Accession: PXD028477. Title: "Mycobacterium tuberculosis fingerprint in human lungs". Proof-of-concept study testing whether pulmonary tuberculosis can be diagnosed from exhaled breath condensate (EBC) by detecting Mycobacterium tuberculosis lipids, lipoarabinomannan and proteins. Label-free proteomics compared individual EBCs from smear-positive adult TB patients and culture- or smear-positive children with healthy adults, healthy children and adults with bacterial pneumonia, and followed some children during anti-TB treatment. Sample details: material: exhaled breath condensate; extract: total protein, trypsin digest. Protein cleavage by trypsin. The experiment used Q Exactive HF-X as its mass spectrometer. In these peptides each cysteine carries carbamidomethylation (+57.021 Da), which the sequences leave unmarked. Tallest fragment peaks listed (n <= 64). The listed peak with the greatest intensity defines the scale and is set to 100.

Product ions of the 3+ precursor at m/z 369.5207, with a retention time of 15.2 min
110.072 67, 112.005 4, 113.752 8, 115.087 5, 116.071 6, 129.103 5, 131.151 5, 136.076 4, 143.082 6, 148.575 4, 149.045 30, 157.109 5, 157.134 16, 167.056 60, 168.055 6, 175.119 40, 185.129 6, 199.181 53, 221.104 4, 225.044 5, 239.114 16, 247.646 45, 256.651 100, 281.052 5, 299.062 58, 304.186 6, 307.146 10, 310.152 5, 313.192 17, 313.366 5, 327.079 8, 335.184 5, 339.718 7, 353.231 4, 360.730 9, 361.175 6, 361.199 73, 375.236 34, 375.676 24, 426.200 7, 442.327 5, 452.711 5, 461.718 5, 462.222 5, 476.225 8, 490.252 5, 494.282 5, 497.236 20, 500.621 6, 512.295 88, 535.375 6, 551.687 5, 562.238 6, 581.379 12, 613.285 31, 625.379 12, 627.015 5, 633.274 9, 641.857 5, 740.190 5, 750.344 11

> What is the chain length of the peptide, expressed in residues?
Number of residues: 9.

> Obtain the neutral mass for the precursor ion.
(m/z − 1.00728) × 3 = 1105.540 Da.

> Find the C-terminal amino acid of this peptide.
Arginine, i.e. R.

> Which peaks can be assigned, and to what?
{"imm. H": 110.072, "y1-H2O": 157.109, "a2": 157.134, "y1": 175.119, "b2": 185.129, "y4²⁺": 307.146, "ATH internal": 310.152, "y2": 361.199, "y5²⁺": 375.676, "y6²⁺": 426.200, "y7-H2O²⁺": 452.711, "y7²⁺": 461.718, "y7²⁺ isotope": 462.222, "y3": 476.225, "y8²⁺": 497.236, "y4": 613.285, "y5": 750.344}

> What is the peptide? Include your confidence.
#1 IAATHHDWR 99%

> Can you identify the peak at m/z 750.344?
The signal at m/z 750.344 corresponds to y5, namely the last 5 residues (HHDWR), charge 1+.

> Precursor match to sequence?
The error is -1.3 ppm relative to the theoretical m/z of 369.5212.

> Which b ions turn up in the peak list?
b2.